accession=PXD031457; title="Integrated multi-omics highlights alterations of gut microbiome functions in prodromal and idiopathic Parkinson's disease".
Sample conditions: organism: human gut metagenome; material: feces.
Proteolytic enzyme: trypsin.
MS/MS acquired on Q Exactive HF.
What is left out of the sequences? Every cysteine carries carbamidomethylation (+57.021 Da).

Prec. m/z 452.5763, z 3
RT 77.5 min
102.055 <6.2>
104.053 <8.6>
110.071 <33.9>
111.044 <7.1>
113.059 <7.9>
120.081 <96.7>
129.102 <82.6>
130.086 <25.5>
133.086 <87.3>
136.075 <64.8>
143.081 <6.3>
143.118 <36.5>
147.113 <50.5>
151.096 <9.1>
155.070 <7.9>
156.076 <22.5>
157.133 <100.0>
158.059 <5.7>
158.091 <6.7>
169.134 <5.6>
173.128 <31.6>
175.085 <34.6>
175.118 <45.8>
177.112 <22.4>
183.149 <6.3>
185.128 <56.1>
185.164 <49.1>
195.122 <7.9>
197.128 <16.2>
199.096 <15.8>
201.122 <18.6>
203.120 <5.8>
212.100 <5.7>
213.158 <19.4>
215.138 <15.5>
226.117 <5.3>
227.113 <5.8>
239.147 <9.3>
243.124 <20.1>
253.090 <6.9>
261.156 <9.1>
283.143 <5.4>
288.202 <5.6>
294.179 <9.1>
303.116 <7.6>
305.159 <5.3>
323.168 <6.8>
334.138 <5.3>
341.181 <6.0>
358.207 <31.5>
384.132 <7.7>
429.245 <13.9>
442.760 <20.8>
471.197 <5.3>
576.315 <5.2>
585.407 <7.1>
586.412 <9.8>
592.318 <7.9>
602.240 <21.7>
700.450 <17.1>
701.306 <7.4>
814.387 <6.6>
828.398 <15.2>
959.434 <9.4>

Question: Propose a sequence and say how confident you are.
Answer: IALVMDHFAPNK
Reliability: firm

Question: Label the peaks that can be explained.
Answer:
  104.053 immonium M
  110.071 immonium H
  120.081 immonium F
  129.102 y1-H2O+
  130.086 y1-NH3+
  147.113 y1+
  157.133 a2+
  185.128 b2+
  261.156 y2+
  283.143 internal APN
  341.181 y3-NH3+
  358.207 y3+
  384.132 internal MDH
  429.245 y4+
  471.197 internal DHFA
  576.315 y5+
  828.398 y7+
  959.434 y8+

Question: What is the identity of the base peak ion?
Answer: That peak, m/z 157.133, is a2+: the first 2 residues (IA), charge 1+, minus CO.

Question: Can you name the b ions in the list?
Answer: b2.

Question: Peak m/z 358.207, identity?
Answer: m/z 358.207 = y3+; the last 3 residues (PNK), charge 1+.

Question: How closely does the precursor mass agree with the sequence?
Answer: The theoretical m/z is 452.5762, which gives an error of +0.2 ppm.